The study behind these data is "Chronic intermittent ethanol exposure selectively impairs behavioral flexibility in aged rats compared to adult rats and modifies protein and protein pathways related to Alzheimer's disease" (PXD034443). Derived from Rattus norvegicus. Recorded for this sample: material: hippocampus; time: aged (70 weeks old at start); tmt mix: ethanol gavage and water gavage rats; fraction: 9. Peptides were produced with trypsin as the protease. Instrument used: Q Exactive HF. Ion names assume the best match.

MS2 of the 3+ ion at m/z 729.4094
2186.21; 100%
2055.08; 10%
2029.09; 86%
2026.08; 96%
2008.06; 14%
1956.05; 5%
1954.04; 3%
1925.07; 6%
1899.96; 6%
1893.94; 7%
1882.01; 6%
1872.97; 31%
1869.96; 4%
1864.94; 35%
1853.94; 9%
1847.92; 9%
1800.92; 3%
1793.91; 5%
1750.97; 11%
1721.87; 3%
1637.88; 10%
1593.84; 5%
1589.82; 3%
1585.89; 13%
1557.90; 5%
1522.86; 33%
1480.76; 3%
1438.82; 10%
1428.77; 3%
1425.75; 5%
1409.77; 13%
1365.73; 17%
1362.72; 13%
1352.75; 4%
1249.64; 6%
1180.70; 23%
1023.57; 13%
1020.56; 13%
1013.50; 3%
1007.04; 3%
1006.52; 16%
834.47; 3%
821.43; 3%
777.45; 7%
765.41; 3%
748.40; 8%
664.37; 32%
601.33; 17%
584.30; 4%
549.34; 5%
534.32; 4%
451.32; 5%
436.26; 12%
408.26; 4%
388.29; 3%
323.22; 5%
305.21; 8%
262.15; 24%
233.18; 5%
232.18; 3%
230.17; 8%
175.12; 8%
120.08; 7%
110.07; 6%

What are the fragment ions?
- y1, 175.12
- y2, 262.15
- y5, 601.33
- y6, 748.40
- y7, 1180.70
- y9, 1352.75
- y10, 1409.77
- y11, 1522.86
- y12, 1637.88
- y13, 1750.97
- b1, 436.26
- b2, 549.34
- b3, 664.37
- b4, 777.45
- b5, 834.47
- b7, 1006.52
- b8, 1438.82
- b9, 1585.89
- b12, 1925.07
- y5-NH3, 584.30
- a1, 408.26
- a9, 1557.90
- precursor, 2186.21
- imm. F, 120.08
- intact tag, 305.21

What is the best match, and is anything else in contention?
* (+304.21)-MLDIGGDK(+304.21)FPLESR - 0.99